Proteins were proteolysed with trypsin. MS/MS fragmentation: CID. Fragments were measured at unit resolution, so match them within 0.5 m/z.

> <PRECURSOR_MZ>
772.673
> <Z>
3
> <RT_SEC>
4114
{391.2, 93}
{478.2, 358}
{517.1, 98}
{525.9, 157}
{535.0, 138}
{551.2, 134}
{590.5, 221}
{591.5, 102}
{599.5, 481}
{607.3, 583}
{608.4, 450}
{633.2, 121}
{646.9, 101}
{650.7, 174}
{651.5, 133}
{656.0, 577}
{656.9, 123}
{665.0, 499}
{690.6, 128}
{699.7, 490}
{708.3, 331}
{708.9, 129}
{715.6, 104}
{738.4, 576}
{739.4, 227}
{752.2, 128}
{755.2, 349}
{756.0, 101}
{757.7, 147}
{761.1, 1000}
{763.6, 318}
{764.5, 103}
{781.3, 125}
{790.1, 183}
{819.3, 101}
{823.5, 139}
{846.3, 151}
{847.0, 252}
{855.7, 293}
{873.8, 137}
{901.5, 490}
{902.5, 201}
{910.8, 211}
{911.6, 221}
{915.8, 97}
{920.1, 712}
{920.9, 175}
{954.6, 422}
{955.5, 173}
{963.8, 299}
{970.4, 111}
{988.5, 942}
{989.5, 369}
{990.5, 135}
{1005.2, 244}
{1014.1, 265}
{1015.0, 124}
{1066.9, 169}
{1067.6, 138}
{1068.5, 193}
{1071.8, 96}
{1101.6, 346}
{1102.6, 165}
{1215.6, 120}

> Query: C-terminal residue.
Arginine, symbol R.

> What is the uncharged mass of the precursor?
The value is 2314.997 Da, the product of (m/z − 1.00728) and 3.

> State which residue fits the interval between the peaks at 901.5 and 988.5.
gap=87.0; residue=serine (S); residue mass=87.0

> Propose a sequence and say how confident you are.
GEEHDLTQGTFISYMESTDR
Confidence: near certain, 99%
Runners-up: none found

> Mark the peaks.
391.2 = y3; 478.2 = y4; 525.9 = b10-H2O++; 535.0 = b10++; 551.2 = y9++ or b5-NH3; 599.5 = b11-H2O++; 607.3 = y5; 656.0 = b12-H2O++; 665.0 = b12++; 708.3 = b13++; 738.4 = y6; 739.4 = y6 isotope; 790.1 = b14++; 855.7 = b15++; 901.5 = y7; 902.5 = y7 isotope; 920.1 = b16++; 954.6 = b17-H2O++; 963.8 = b17++; 988.5 = y8; 989.5 = y8 isotope; 1014.1 = b18++; 1068.5 = b10; 1071.8 = b19++; 1101.6 = y9; 1102.6 = y9 isotope; 1215.6 = b11

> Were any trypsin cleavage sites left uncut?
No missed sites.

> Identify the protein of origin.
Oligopeptidase F (SAMN02745229_00304, A0A1M5QH76, Butyrivibrio fibrisolvens), residues 193 to 212.

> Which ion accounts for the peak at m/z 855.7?
The ion at m/z 855.7 is b15++, corresponding to the first 15 residues (GEEHDLTQGTFISYM), charge 2+.